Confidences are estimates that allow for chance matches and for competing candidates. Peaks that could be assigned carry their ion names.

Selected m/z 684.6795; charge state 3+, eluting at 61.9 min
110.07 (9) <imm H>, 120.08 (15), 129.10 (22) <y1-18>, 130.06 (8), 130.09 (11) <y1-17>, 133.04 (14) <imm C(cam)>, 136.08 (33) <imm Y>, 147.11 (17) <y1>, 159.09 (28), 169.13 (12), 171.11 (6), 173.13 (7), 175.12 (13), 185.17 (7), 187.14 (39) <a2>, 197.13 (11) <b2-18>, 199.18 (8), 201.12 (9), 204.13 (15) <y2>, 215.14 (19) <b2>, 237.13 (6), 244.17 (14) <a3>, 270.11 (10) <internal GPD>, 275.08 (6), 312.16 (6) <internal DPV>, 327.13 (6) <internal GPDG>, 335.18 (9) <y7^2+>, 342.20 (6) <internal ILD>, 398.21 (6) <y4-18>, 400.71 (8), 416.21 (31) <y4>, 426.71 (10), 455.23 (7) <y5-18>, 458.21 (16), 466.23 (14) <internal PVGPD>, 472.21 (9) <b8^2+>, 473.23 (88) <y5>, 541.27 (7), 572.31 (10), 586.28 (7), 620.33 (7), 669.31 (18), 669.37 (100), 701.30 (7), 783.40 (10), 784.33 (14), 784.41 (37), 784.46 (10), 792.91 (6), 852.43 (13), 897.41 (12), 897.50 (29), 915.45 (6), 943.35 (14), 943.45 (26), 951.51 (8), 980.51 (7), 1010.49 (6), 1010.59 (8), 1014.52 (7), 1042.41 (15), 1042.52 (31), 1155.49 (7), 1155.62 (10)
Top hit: TLGPHNYC(cam)VILDPVGPDGK (99%)
PTMs: carbamidomethylation on C8 | Molecular formula: C91H142N24O28S | Monoisotopic mass: 2051.0146 Da | Cleavages seen: 7 of 18 | Source protein: Major vault protein (MVP, Q14764) | Protein positions: 275-293 | Neutral mass: 2051.017 Da

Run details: This sample is of Homo sapiens origin. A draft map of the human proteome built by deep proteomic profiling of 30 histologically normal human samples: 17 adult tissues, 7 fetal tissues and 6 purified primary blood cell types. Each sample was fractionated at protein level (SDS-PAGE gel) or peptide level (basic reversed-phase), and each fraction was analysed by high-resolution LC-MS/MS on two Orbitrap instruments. Experimental condition: clinical group: histologically normal; time: adult; material: adrenal gland; extract: SDS-PAGE gel protein fractionation; method: gel fractionation, LTQ Orbitrap Elite; fraction: 08. Dissociation method: HCD.